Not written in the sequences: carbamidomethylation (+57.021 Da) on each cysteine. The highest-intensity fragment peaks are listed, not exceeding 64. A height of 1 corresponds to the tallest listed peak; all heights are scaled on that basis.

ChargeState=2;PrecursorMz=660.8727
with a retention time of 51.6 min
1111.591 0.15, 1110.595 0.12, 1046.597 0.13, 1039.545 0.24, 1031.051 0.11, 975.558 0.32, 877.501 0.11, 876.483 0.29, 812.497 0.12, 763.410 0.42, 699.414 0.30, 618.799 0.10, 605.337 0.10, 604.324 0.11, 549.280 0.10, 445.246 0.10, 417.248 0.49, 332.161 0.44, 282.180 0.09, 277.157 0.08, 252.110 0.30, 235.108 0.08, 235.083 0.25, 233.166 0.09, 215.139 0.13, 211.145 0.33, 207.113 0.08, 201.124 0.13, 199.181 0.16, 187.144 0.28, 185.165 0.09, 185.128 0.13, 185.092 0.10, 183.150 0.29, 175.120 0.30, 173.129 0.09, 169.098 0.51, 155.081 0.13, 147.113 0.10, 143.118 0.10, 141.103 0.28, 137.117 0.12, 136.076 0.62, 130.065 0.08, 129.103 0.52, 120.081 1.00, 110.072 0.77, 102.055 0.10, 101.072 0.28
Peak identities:
m/z 136.076: imm. Y
m/z 417.248: a4
m/z 332.161: PAY internal
m/z 763.410: y6
m/z 211.145: b2
m/z 975.558: y8-CH4SO
m/z 175.120: y1
m/z 699.414: y6-CH4SO
m/z 876.483: y7
m/z 183.150: a2
m/z 101.072: imm. Q
m/z 1039.545: y8
m/z 1111.591: y9 13C
m/z 1046.597: y9-CH4SO
m/z 1110.595: y9
m/z 812.497: y7-CH4SO
m/z 604.324: y10++
m/z 549.280: y4
m/z 445.246: b4
m/z 282.180: b3
Sequence: LPAYLTIQM(ox)VR - 0.99
Chemical formula: C60H101N15O16S
Calculated monoisotopic mass: 1319.7271 Da
Error: +2.8 ppm
Intensity explained: 46%
Backbone bonds with an ion: 7 of 10
From protein: Ubiquitin carboxyl-terminal hydrolase 14 (USP14, P54578)
Residues the ladder does not order: T6-I7, Q8-V10

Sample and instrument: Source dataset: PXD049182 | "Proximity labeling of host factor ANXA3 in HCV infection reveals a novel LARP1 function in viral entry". Experimental condition: organism: Homo sapiens; hepatitis C virus; strain: Huh7.5; material: cell lysate streptavidin pull-down; extract: biotinylated proteins, streptavidin enrichment, in-gel trypsin digest. Proteins were subjected to digestion with trypsin. Instrument and fragmentation method: Q Exactive, HCD.